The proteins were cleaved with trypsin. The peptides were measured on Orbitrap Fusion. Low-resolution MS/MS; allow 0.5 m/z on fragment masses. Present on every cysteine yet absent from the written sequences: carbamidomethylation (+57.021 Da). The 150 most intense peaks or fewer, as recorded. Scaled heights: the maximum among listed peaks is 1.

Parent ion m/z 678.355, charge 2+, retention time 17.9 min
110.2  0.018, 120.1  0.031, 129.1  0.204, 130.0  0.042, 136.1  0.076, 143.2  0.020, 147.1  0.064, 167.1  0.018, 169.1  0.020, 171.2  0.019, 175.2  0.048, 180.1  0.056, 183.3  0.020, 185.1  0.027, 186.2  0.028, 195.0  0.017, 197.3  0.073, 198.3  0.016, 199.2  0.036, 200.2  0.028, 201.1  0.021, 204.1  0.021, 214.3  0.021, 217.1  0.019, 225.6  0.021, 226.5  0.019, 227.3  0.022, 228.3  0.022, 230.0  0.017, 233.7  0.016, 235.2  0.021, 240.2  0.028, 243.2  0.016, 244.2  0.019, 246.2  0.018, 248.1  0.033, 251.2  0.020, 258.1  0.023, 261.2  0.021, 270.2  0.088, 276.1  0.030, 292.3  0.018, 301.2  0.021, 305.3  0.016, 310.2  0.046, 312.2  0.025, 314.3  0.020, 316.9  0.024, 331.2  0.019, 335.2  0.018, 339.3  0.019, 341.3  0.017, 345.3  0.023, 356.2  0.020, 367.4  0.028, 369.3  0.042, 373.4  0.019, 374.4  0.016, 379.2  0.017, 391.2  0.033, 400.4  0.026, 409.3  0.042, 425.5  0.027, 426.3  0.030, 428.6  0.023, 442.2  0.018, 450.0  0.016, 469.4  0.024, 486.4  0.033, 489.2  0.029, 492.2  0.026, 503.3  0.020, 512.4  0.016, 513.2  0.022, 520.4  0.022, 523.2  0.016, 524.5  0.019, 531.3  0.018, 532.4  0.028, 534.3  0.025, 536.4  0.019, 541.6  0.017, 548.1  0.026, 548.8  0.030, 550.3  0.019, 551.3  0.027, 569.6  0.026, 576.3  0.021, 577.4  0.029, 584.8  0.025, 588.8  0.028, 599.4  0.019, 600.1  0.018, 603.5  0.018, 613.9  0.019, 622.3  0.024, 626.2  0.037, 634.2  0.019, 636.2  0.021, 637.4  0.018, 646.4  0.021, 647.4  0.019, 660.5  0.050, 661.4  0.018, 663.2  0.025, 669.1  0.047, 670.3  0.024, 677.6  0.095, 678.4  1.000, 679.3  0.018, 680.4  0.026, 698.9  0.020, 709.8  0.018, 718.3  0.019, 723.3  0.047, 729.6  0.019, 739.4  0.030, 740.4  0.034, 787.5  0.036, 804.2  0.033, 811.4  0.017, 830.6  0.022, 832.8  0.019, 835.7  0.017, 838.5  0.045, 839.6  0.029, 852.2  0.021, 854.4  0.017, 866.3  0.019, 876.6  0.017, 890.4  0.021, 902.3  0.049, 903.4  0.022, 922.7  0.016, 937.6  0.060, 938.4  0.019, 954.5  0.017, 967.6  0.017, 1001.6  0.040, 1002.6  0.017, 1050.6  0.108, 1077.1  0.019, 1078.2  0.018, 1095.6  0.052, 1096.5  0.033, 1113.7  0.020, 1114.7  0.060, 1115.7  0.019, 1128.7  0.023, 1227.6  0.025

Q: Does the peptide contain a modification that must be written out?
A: Yes - oxidation on M10.

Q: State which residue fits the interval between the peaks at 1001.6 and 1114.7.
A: Gap: 113.1 | Match: leucine or isoleucine (L/I) | Residue mass: 113.1

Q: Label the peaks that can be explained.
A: 136.1 = immonium Y, 175.2 = y1, 214.3 = a2, 409.3 = y3, 523.2 = y5, 787.5 = y7, 1001.6 = y9, 1002.6 = y9 M+1, 1114.7 = y10, 1115.7 = y10 M+1, 1227.6 = y11

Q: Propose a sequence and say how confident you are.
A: KIIVDTYGGM[Oxidation]SR (secure)

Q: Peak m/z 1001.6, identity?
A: It is y9 at m/z 1001.6: the last 9 residues (VDTYGGMSR), charge 1+.

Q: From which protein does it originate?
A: S-adenosylmethionine synthase (metK, P57486), residues 246 to 257.

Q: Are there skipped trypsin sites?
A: The count is 1, after K1.

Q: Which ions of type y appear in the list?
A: y1, y3, y5, y7, y9, y10 and y11.